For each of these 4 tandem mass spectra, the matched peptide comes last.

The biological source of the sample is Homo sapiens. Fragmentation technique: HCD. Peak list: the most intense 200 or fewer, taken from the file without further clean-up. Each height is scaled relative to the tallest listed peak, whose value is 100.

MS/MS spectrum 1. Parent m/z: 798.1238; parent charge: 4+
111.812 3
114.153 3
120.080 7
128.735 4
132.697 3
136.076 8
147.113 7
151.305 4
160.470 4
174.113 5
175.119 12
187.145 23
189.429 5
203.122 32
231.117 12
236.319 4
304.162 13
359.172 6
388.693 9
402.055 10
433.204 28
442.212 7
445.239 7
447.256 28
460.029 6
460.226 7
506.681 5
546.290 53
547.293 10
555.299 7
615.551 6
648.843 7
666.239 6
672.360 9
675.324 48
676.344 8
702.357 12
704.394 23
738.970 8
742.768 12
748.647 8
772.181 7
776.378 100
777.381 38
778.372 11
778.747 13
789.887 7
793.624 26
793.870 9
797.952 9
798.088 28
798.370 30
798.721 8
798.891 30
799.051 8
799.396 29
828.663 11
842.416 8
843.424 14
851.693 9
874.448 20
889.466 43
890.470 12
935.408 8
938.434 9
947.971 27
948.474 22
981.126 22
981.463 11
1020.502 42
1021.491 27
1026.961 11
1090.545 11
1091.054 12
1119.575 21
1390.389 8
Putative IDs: {"EDFWRM(+15.99)IWEWKSC(+57.02)SIVMLTELEER": "very likely"}
Mods: oxidation on M6 and carbamidomethylation on C13; Elemental formula: C143H213N35O42S3; Bond coverage: 9 of 23
Fragment ions:
120.080: Imm-F
175.119: y1
203.122: VM-CO internal
231.117: VM internal
304.162: y2
388.693: y6++
433.204: y3
445.239: y7++
460.226: C(+57.02)SIV internal
546.290: y4
547.293: y4 M+1
675.324: y5
776.378: y6
777.381: y6 M+1
793.624: p-H2O++++
793.870: p-NH3++++
889.466: y7
890.470: y7 M+1
1020.502: y8
1026.961: b15-H2O++
1119.575: y9

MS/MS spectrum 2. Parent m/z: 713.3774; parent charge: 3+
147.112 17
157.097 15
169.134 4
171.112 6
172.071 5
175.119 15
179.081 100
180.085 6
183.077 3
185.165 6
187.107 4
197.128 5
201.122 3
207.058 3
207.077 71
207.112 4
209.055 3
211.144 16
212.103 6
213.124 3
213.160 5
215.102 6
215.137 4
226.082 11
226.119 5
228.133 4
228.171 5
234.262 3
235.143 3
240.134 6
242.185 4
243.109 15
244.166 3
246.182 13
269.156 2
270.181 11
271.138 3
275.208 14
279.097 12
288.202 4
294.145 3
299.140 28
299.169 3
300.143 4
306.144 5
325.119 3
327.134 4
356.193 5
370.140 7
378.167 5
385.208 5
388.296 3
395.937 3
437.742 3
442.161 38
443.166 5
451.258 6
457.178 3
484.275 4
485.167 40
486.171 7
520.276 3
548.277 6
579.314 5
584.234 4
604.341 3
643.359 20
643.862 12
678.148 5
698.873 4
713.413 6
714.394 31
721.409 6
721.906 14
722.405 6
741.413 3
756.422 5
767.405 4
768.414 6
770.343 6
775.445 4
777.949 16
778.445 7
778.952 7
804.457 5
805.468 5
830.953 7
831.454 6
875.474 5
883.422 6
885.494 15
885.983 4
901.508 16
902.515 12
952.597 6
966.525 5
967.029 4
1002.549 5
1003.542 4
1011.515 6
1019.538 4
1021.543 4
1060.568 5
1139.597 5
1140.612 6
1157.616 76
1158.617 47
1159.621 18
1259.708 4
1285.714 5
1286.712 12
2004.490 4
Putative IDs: {"(+43.01)-YYDVLGVKPNATQEELKK": "near certain"}
Mods: carbamylation on the N-terminus; Elemental formula: C96H152N24O31; Bond coverage: 12 of 17
Fragment ions:
147.112: y1
157.097: GV internal
171.112: LG internal
179.081: a1
180.085: a1 M+1
185.165: VL-CO internal
187.107: DV-CO internal
207.077: b1
212.103: PN internal
213.160: VL internal
215.102: DV internal
228.171: VK internal
242.185: LK internal
270.181: VLG internal
275.208: y2
279.097: YD internal
370.140: b2
378.167: YDV internal
385.208: DVLG internal
388.296: y3
457.178: a3
485.167: b3
486.171: b3 M+1
579.314: y10++
584.234: b4
643.359: y11++
643.862: y11++ M+1
721.409: y13++
756.422: y6-H2O
777.949: y14++
778.445: y14++ M+1
778.952: y14++ M+2
875.474: y7
966.525: y17++
967.029: y17++ M+1
1060.568: y9
1139.597: y10-H2O
1157.616: y10
1158.617: y10 M+1
1159.621: y10 M+2
1285.714: y11

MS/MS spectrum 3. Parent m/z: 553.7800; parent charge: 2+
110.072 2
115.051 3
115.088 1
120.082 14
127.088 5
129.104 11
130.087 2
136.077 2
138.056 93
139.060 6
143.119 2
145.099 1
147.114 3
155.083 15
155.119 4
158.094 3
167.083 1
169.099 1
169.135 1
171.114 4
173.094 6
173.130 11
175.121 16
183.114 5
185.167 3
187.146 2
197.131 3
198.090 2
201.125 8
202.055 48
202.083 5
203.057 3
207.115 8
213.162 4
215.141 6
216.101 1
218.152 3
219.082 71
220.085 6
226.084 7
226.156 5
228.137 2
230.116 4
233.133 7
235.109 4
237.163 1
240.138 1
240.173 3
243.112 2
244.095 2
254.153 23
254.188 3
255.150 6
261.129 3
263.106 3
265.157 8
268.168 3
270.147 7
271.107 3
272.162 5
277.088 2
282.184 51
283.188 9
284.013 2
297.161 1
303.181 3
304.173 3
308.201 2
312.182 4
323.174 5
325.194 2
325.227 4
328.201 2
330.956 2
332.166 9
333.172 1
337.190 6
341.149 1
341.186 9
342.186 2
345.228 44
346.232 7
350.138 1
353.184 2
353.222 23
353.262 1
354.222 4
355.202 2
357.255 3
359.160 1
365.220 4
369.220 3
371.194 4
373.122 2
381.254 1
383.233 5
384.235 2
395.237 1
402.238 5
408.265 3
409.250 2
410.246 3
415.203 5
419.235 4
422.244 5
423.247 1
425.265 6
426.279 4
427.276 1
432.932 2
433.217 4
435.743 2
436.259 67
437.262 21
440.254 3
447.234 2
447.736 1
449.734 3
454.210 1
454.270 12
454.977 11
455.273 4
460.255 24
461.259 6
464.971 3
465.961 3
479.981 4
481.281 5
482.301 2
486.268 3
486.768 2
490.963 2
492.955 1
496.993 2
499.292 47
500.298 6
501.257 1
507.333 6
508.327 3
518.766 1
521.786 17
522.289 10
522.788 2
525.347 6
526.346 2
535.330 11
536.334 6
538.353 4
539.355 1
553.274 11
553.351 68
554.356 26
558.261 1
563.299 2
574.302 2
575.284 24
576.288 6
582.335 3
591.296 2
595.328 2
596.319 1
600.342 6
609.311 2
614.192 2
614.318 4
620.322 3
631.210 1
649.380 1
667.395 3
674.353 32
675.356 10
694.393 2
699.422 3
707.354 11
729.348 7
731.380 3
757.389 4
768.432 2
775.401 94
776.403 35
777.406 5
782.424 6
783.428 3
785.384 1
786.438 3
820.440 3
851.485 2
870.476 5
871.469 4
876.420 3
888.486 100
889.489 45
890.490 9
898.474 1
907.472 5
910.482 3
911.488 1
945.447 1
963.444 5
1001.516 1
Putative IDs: {"AM(+15.99)ITVDDGIR": "very likely"}
Mods: oxidation on M2; Elemental formula: C45H79N13O17S; Bond coverage: 7 of 9
Fragment ions:
155.083: b2-CH4SO
158.094: y1-NH3
175.121: y1
219.082: b2
220.085: b2 M+1
268.168: b3-CH4SO
304.173: a3
328.201: y3-NH3
332.166: b3
333.172: b3 M+1
345.228: y3
346.232: y3 M+1
415.203: b4-H2O
433.217: b4
435.743: y8-H2O++
460.255: y4
461.259: y4 M+1
521.786: p-CH4SO++
522.289: p-CH4SO++ M+1
522.788: p-CH4SO++ M+2
558.261: y5-NH3
575.284: y5
576.288: y5 M+1
674.353: y6
675.356: y6 M+1
757.389: y7-H2O
775.401: y7
776.403: y7 M+1
777.406: y7 M+2
870.476: y8-H2O
888.486: y8
889.489: y8 M+1
890.490: y8 M+2

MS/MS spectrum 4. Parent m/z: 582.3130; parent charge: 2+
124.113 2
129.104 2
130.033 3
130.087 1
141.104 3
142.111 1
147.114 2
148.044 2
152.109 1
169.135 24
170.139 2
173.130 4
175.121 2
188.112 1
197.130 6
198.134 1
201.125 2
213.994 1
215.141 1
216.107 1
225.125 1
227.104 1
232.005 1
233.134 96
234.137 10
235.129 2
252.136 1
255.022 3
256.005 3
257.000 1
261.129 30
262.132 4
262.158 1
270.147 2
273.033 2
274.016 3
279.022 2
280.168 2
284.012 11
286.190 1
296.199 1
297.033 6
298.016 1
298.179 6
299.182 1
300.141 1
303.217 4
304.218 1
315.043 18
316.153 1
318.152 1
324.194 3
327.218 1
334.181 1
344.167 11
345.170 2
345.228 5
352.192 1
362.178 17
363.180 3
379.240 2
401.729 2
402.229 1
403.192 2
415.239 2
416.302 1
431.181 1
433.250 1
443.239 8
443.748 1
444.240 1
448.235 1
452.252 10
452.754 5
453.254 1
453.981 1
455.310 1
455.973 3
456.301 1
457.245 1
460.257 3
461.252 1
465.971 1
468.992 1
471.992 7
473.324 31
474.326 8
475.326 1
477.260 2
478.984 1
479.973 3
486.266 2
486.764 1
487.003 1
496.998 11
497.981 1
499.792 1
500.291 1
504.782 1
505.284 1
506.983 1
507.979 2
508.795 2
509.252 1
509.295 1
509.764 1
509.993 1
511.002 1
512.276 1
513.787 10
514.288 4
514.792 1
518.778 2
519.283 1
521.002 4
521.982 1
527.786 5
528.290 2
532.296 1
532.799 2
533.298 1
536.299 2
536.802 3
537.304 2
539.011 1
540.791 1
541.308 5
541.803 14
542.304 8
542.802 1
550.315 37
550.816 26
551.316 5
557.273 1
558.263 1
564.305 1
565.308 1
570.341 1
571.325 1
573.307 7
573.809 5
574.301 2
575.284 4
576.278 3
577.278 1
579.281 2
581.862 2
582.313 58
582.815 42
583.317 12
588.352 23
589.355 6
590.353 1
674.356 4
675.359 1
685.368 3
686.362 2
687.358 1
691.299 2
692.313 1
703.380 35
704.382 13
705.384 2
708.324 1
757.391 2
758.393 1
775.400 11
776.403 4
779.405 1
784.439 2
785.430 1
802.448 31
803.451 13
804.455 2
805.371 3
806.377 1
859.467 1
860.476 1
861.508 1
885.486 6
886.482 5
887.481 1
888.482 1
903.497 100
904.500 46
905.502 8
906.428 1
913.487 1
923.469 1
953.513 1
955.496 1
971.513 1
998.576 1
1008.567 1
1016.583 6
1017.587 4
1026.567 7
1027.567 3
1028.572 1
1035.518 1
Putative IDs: {"M(+15.99)ITVDDGIRK": "near certain"}
Mods: oxidation on M1; Elemental formula: C48H86N14O17S; Bond coverage: 9 of 9
Fragment ions:
129.104: y1-H2O
130.087: y1-NH3
147.114: y1
173.130: TV-CO internal
197.130: b2-CH4SO
198.134: b2-CH4SO M+1
201.125: TV internal
215.141: IT internal
233.134: a2
234.137: a2 M+1
261.129: b2
262.132: b2 M+1
286.190: y2-NH3
298.179: b3-CH4SO
299.182: b3-CH4SO M+1
303.217: y2
304.218: y2 M+1
316.153: TVD internal
327.218: GIR internal
334.181: a3
344.167: b3-H2O
345.170: b3-H2O M+1
352.192: y6++
362.178: b3
363.180: b3 M+1
401.729: y7++
402.229: y7++ M+1
416.302: y3
431.181: TVDD internal
443.239: b4-H2O
444.240: b4-H2O M+1
452.252: y8++
452.754: y8++ M+1
453.254: y8++ M+2
455.310: y4-H2O
456.301: y4-NH3
473.324: y4
474.326: y4 M+1
475.326: y4 M+2
499.792: y9-H2O++
500.291: y9-H2O++ M+1
508.795: y9++
509.295: y9++ M+1
512.276: b5-CH4SO
550.315: p-CH4SO++
550.816: p-CH4SO++ M+1
551.316: p-CH4SO++ M+2
558.263: b5-H2O
570.341: y5-H2O
571.325: y5-NH3
573.307: p-H2O++
573.809: p-H2O++ M+1
576.278: b5
577.278: b5 M+1
582.313: p++
582.815: p++ M+1
583.317: p++ M+2
588.352: y5
589.355: y5 M+1
590.353: y5 M+2
685.368: y6-H2O
691.299: b6
703.380: y6
704.382: y6 M+1
705.384: y6 M+2
784.439: y7-H2O
802.448: y7
803.451: y7 M+1
804.455: y7 M+2
885.486: y8-H2O
886.482: y8-H2O M+1
887.481: y8-H2O M+2
888.482: y8-H2O M+3
903.497: y8
904.500: y8 M+1
905.502: y8 M+2
953.513: b9-CH4SO
998.576: y9-H2O
1016.583: y9
1017.587: y9 M+1